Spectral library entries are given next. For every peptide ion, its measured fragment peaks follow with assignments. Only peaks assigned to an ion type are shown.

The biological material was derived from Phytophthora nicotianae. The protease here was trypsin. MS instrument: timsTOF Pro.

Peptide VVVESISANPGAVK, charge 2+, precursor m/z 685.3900
316.150	65	internal-VES
328.189	31	internal-VVE
330.170	25	internal-ESI
427.256	69	b4
471.294	142	y5
486.295	20	a5
496.275	97	b5-18
514.288	111	b5
585.336	134	y6
609.363	100	b6-18
627.371	29	b6
656.381	288	y7
696.396	53	b7-18
714.413	33	b7
743.408	999	y8
856.494	306	y9
899.494	64	b9
943.527	703	y10
1054.562	39	y11-18
1072.568	568	y11
1153.620	150	y12-18
1171.635	580	y12
1270.709	19	y13
Posterior probability: 0.99